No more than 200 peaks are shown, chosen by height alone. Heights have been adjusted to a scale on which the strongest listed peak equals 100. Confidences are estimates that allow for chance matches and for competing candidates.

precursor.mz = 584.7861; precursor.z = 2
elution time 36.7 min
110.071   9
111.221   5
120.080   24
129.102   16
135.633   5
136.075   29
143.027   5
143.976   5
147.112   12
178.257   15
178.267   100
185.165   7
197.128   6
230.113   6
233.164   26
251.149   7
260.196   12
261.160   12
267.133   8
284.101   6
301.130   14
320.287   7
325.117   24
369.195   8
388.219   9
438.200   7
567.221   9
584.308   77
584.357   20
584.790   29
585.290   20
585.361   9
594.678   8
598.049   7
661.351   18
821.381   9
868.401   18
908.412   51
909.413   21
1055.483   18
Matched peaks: y1 +K 147.112 | y2 +L 260.196 | y7 661.351 | y8 +C(cam) 821.381 | y9 +S 908.412 | y10 +F 1055.483 | b2 +IF 261.160 | y1-H2O 129.102 | a2 233.164 | precursor²⁺ 584.790 | immonium F 120.080 | precursor²⁺+i 585.290 | y9+i 909.413
Ranked matches:
#1 IFSC(cam)GADGTLK - secure
Formula: C50H81N13O17S; Monoisotopic mass: 1167.5594 Da; Intensity explained: 39%; Bonds covered: 6 of 10; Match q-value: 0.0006; Precursor neutral mass: 1167.558 Da

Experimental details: The sample: organism: Papio (baboon). The protein sample was treated with trypsin for digestion. Run on Orbitrap Fusion Lumos, fragmented with HCD.